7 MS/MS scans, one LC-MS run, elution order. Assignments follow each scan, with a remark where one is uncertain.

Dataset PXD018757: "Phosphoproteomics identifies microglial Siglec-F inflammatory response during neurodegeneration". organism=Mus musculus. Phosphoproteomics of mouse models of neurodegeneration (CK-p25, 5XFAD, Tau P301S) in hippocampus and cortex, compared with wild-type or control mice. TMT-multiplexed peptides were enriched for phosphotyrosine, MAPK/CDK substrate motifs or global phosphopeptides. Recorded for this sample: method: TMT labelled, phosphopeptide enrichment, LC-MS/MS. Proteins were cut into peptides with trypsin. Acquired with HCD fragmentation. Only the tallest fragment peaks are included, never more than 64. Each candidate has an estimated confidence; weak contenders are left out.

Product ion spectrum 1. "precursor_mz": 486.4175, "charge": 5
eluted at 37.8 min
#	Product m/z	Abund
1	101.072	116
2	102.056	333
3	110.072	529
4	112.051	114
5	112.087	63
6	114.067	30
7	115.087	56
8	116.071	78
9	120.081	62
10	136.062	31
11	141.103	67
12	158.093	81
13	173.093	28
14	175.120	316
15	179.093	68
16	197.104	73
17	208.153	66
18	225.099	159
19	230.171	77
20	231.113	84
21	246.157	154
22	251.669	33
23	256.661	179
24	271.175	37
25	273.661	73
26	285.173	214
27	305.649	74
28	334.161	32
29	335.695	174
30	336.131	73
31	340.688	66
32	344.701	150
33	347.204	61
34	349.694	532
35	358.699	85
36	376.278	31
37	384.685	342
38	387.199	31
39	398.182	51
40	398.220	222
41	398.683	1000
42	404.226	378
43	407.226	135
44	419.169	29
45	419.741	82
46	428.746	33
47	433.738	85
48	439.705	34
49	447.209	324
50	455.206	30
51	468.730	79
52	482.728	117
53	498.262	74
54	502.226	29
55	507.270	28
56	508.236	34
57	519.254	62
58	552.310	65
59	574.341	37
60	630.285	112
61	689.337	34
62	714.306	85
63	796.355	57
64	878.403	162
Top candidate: (+42.01)-MLVHS(+79.97)FSAM(+15.99)DRHDGTSNGTAR [tentative, 60%]; alternatively (+229.16)-TLESTC(+57.02)PGC(+57.02)T(+79.97)YSC(+57.02)VVGTAR [doubtful, 15%]; alternatively (+42.01)-MLVHSFS(+79.97)AM(+15.99)DRHDGTSNGTAR [doubtful, 5%]; alternatively (+42.01)-M(+15.99)LVHS(+79.97)FSAMDRHDGTSNGTAR [doubtful, 5%]
Measured neutral mass: 2427.051 Da
Fragment assignments (first sequence):
mz,ion
110.072,Imm-H
404.226,y(4)+
175.120,y(1)+
878.403,y(9)+
246.157,y(2)+
158.093,y(1)-NH3+
112.087,Imm-R-NH3
120.081,Imm-F
347.204,y(3)+
796.355,y(15)++
508.236,y(10)++
439.705,y(9)++
387.199,y(4)-NH3+
419.169,b(6)++
502.226,y(14)+++

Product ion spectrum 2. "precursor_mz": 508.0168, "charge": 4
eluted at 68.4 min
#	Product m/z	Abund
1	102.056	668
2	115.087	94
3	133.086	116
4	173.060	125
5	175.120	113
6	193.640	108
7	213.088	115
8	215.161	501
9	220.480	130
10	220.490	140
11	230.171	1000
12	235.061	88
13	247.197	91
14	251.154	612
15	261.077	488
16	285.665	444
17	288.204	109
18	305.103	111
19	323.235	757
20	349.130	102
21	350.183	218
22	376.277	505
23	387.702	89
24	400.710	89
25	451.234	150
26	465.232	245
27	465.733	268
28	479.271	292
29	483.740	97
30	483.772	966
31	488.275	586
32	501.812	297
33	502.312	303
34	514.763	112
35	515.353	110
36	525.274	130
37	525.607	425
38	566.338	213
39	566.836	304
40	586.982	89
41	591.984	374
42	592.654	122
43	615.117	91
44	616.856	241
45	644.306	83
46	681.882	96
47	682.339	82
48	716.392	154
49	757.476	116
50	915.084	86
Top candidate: (+229.16)-RDS(+79.97)ETEVEELRK(+229.16) [confident, 99%]
Bonds covered: 7 of 11; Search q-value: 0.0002; Measured neutral mass: 2028.038 Da; Residues whose order the peaks leave open: S3-E4, V7-E9, L10-R11
Fragment assignments:
mz,ion
230.171,intact tag
323.235,y(3)++
102.056,Imm-E
251.154,b(2)++
376.277,y(1)+
285.665,b(3)-H3PO4++
502.312,y(6)++ iso1
501.812,y(6)++
465.733,b(6)-H3PO4++ iso1
465.232,b(6)-H3PO4++
616.856,y(8)++
350.183,b(4)-H3PO4++
566.338,y(7)++
757.476,y(4)-NH3+
514.763,b(7)-H3PO4++
515.353,y(2)-NH3+
193.640,b(1)++
400.710,b(5)-H3PO4++

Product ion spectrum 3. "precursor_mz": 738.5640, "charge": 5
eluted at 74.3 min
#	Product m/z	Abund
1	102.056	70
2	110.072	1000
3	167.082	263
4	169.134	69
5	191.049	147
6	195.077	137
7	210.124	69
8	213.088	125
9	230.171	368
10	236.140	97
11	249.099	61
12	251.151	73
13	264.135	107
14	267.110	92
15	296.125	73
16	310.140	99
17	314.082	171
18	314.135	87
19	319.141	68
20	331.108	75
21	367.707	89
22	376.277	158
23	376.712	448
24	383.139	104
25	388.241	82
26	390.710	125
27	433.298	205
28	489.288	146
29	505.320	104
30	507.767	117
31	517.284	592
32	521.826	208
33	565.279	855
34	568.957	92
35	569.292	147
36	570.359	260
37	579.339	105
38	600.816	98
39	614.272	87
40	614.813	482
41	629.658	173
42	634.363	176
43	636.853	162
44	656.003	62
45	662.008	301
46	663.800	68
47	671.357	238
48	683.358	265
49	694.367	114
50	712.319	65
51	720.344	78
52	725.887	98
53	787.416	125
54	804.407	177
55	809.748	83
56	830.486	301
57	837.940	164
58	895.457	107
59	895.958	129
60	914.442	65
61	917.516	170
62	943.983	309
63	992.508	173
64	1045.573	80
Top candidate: (+229.16)-TGEPS(+79.97)PPHDVLHEPPDTVSDDDK(+229.16)DHGK(+229.16) [confident, 99%]
Bonds covered: 17 of 26; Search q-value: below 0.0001; Measured neutral mass: 3687.784 Da; Residues whose order the peaks leave open: T1-G2, P4-D9, H12-E13, V18-S19, K23-D24
Fragment assignments:
mz,ion
110.072,Imm-H
565.279,b(9)-H3PO4++
517.284,b(3)+
614.813,b(10)-H3PO4++
230.171,intact tag
943.983,y(13)++
662.008,y(14)+++
683.358,b(5)-H3PO4+
570.359,y(3)+
671.357,b(11)-H3PO4++
521.826,y(5)++
433.298,y(2)+
804.407,b(13)-H3PO4++
992.508,y(14)++
629.658,y(13)+++
837.940,y(11)++
636.853,y(7)++
376.277,y(1)+
489.288,a(3)+
895.958,y(12)++ iso1
213.088,PD internal
787.416,y(10)++
507.767,b(8)-H3PO4++
694.367,y(8)++
895.457,y(12)++
579.339,y(6)++
310.140,PPD internal
267.110,HE internal
314.135,PDT internal
614.272,b(9)++
388.241,b(2)+
720.344,b(11)++
251.151,LH internal
296.125,PDT-H2O internal
102.056,Imm-E
663.800,b(10)++
249.099,HE-H2O internal

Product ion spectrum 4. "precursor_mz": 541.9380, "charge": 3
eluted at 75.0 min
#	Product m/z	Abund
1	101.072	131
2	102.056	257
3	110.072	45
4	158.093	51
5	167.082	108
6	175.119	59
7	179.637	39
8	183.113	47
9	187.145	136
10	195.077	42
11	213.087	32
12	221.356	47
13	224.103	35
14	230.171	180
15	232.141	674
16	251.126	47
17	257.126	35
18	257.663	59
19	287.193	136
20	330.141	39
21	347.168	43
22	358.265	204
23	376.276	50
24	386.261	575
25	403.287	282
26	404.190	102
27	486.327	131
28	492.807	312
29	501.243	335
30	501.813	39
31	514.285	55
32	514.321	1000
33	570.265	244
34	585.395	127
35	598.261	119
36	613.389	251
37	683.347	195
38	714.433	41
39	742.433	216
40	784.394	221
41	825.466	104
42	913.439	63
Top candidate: (+229.16)-GVQVETIS(+79.97)PGDGR [confident, 99%]
Bonds covered: 10 of 12; Measured neutral mass: 1622.792 Da; Residues whose order the peaks leave open: T6-S8
Fragment assignments:
mz,ion
514.321,b(3)+
232.141,y(2)+
386.261,b(2)+
501.243,y(5)+
102.056,Imm-E
613.389,b(4)+
570.265,y(6)-H3PO4+
784.394,y(8)-H3PO4+
742.433,b(5)+
358.265,a(2)+
683.347,y(7)-H3PO4+
230.171,intact tag
287.193,b(1)+
486.327,a(3)+
101.072,Imm-Q
585.395,a(4)+
825.466,b(6)-H2O+
404.190,y(4)+
913.439,y(9)-H3PO4+
175.119,y(1)+
158.093,y(1)-NH3+
251.126,y(5)++
347.168,y(3)+
714.433,a(5)+
330.141,y(3)-NH3+

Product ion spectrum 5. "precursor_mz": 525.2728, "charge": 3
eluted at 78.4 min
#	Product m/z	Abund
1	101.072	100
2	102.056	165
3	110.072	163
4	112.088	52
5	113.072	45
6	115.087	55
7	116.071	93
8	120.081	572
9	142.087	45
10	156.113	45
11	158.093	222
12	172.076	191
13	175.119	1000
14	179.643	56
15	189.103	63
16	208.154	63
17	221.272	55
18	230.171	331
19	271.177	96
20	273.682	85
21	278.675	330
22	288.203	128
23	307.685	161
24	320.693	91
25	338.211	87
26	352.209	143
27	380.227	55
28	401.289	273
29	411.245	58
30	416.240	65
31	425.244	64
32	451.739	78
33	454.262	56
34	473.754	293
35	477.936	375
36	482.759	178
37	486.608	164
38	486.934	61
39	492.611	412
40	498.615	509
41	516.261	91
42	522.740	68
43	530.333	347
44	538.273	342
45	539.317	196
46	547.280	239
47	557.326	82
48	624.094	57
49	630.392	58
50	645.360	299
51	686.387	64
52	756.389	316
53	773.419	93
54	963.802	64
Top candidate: (+229.16)-RTS(+79.97)FQDELIR [leaning, 65%]; alternatively (+229.16)-RT(+79.97)SFQDELIR [doubtful, 30%]
Measured neutral mass: 1572.797 Da
Fragment assignments (first sequence):
mz,ion
175.119,y(1)+
120.081,Imm-F
492.611,precursor-H3PO4+++
530.333,y(4)+
538.273,b(7)-H3PO4++
230.171,intact tag
278.675,b(3)-H3PO4++
756.389,y(6)-NH3+
645.360,y(5)+
473.754,b(6)-H3PO4++
401.289,y(3)+
158.093,y(1)-NH3+
102.056,Imm-E
352.209,b(4)-H3PO4++
288.203,y(2)+
101.072,Imm-Q
271.177,y(2)-NH3+
773.419,y(6)+
451.739,y(7)-H2O++
522.740,b(6)++
416.240,b(5)-H3PO4++
112.088,Imm-R-NH3

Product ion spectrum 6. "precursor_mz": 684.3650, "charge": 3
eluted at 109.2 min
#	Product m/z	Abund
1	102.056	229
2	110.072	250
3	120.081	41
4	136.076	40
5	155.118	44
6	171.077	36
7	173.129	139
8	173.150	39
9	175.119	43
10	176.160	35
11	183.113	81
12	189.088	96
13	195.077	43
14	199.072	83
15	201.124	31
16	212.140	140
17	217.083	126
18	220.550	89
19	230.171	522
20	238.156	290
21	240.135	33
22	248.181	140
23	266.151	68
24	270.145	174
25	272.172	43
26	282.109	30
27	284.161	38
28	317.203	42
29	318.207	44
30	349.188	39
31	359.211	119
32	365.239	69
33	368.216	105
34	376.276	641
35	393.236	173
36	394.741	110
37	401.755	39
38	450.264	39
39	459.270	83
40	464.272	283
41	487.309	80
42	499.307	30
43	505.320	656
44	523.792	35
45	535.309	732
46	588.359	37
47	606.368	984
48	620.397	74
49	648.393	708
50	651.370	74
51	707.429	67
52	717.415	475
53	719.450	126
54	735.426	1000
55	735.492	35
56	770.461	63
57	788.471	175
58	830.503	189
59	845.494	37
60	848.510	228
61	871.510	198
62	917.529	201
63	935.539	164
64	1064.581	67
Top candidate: (+229.16)-YAALSLSETS(+79.97)LTEK(+229.16) [fairly confident, 95%]
Bonds covered: 12 of 13; Measured neutral mass: 2050.073 Da; Residues whose order the peaks leave open: T9-S10
Fragment assignments:
mz,ion
735.426,b(5)+
606.368,y(3)+
535.309,b(3)+
648.393,b(4)+
505.320,y(2)+
376.276,y(1)+
230.171,intact tag
717.415,b(5)-H2O+
464.272,b(2)+
102.056,Imm-E
848.510,b(6)+
917.529,b(7)-H2O+
830.503,b(6)-H2O+
788.471,y(5)-H3PO4+
393.236,b(1)+
935.539,b(7)+
173.129,LS-CO internal
719.450,y(4)+
217.083,SE internal
394.741,y(5)-H3PO4++
189.088,SE-CO internal
199.072,SE-H2O internal
183.113,LS-H2O internal
487.309,y(2)-H2O+
620.397,a(4)+
365.239,a(1)+
707.429,a(5)+
1064.581,b(8)+
136.076,Imm-Y
588.359,y(3)-H2O+
201.124,LS internal

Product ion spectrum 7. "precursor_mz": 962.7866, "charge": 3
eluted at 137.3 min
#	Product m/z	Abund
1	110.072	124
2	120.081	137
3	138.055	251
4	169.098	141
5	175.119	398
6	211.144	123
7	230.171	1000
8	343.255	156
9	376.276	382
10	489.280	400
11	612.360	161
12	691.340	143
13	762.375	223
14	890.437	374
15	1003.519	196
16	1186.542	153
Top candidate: (+229.16)-LAS(+79.97)ETEDNDNSLGDILQASDNLSR [leaning, 70%]; alternatively (+229.16)-LASET(+79.97)EDNDNSLGDILQASDNLSR [doubtful, 20%]
Measured neutral mass: 2885.338 Da
Fragment assignments (first sequence):
mz,ion
230.171,intact tag
489.280,y(4)+
175.119,y(1)+
890.437,y(8)+
762.375,y(7)+
1003.519,y(9)+
612.360,b(4)-H3PO4+
343.255,b(1)+
1186.542,b(9)-H3PO4+
691.340,y(6)+